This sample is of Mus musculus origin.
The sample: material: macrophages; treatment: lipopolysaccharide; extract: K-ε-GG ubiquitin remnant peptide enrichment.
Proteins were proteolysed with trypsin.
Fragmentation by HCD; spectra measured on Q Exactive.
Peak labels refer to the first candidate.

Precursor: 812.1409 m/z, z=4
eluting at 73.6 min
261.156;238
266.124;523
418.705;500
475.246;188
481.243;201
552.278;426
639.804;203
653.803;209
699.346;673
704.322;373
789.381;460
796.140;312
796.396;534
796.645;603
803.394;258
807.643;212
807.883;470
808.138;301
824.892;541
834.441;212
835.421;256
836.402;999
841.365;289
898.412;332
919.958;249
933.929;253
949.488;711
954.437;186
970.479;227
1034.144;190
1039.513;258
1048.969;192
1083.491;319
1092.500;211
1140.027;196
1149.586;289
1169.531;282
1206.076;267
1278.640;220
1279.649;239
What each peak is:
ion	m/z
y2	261.156
b2	266.124
y7^2	418.705
y8^2	475.246
y4	481.243
y5	552.278
b11^2	653.803
y6	699.346
b12^2	704.322
b14^2	789.381
p-CH4SO^4	796.140
p-CH4SO^4 iso1	796.396
p-CH4SO^4 iso2	796.645
p-H2O^4	807.643
p-NH3^4	807.883
p-NH3^4 iso1	808.138
b15^2	824.892
y7	836.402
b7	841.365
b16^2	898.412
y17^2	919.958
b17^2	933.929
y8	949.488
b8	954.437
y18^2	970.479
b19^2	1048.969
b20-H2O^2	1083.491
b20^2	1092.500
b21-H2O^2	1140.027
b10	1169.531
y11	1278.640
y11 iso1	1279.649
Rank 1: HQNW[Dioxidation]VSGLSQHTGLAM[Oxidation]ATESILHFAGYNK [80%]